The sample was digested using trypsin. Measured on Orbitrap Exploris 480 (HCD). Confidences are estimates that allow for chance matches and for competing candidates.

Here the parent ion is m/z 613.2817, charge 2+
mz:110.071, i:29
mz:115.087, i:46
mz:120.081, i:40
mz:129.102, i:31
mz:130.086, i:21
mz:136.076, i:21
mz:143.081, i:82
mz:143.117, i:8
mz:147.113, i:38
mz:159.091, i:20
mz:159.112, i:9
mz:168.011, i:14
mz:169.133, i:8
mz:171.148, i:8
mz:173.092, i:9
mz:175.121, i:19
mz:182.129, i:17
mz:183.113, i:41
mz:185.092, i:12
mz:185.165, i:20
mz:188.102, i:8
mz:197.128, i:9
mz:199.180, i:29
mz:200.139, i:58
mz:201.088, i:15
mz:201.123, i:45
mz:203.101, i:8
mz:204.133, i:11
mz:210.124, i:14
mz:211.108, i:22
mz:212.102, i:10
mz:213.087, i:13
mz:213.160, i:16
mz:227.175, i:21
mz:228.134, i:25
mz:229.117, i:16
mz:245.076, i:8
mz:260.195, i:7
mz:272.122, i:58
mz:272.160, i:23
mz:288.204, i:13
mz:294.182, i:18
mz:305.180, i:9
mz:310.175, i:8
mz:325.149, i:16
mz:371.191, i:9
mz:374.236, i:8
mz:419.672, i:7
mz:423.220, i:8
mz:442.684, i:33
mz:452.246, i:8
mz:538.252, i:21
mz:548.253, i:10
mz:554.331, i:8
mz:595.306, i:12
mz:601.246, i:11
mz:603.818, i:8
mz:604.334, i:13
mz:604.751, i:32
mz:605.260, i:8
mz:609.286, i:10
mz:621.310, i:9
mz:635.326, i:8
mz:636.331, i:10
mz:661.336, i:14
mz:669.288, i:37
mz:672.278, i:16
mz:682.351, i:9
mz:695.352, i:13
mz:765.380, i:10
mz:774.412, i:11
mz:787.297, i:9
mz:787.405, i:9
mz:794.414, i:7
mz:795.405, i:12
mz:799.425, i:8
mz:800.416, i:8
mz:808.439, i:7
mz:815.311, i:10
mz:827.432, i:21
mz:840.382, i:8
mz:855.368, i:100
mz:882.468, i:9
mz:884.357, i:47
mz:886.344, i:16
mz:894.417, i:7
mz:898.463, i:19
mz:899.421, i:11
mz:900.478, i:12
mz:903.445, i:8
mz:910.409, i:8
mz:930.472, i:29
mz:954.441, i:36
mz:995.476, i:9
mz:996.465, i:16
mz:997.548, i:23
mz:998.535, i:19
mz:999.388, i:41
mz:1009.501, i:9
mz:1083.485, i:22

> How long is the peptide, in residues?
A total of 10 residues.

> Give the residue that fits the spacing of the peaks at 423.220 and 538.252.
Measured gap 115.032 versus residue mass 115.027: a match to aspartate (D).

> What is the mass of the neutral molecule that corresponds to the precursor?
1224.549 Da, from (m/z − 1.00728) × 2.

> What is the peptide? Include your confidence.
AAEVWMDEFK
Certainty: secure

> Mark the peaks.
115.087: a2, 120.081: immonium F, 129.102: y1-H2O, 130.086: y1-NH3, 143.081: b2, 147.113: y1, 159.091: immonium W, 272.122: b3, 294.182: y2, 371.191: b4, 419.672: y6-NH3^2, 423.220: y3, 538.252: y4, 669.288: y5, 855.368: y6, 954.441: y7, 1083.485: y8

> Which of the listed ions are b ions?
b2, b3 and b4.